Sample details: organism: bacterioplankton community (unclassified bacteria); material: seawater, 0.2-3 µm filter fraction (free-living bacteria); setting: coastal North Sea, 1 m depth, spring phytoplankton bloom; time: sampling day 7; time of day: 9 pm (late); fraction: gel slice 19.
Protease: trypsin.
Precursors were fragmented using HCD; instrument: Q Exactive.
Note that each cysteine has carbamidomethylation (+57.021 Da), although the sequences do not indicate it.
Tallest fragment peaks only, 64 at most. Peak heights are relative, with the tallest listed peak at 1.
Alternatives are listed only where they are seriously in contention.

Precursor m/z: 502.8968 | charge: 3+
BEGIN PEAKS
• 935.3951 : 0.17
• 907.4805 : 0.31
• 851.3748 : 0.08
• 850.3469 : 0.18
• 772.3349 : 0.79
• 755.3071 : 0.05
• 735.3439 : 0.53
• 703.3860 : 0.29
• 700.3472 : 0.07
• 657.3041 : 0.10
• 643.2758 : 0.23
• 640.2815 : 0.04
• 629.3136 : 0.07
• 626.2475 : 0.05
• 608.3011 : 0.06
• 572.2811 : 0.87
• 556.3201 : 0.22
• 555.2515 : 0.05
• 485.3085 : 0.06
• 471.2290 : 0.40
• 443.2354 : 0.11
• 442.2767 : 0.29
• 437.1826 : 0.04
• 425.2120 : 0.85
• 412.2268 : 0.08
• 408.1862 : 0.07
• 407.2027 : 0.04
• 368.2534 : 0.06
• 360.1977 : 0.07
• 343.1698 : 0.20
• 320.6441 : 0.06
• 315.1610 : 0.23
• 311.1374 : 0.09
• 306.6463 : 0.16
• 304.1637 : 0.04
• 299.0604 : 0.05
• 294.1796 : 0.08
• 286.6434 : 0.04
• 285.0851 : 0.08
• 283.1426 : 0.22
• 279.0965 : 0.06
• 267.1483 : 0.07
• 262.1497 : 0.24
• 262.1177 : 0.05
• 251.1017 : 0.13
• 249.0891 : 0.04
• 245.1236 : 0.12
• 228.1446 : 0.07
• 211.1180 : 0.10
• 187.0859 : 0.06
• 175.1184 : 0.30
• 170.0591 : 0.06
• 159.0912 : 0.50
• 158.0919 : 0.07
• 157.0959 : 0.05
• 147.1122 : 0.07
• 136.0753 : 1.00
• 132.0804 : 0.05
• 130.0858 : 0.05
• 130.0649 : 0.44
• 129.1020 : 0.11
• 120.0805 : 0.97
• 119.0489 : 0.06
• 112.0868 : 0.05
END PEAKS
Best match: ARDQWDYFYSR
Probability correct: 0.99
Mods: none
Elemental formula: C69H91N19O20
Explained intensity: 68%
Ions assigned: 175.1184 = y1, 262.1497 = y2, 425.2120 = y3, 572.2811 = y4, 286.6434 = y4++, 735.3439 = y5, 228.1446 = b2, 343.1698 = b3, 471.2290 = b4, 657.3041 = b5, 772.3349 = b6, 935.3951 = b7, 158.0919 = y1-NH3, 245.1236 = y2-NH3, 407.2027 = y3-H2O, 408.1862 = y3-NH3, 555.2515 = y4-NH3, 211.1180 = b2-NH3, 320.6441 = b5-NH3++, 755.3071 = b6-NH3, 443.2354 = a4, 629.3136 = a5, 251.1017 = YS internal, 279.0965 = DY internal, 283.1426 = YF-CO internal, 311.1374 = YF internal, 112.0868 = imm(R-NH3), 120.0805 = imm(F), 136.0753 = imm(Y), 159.0912 = imm(W)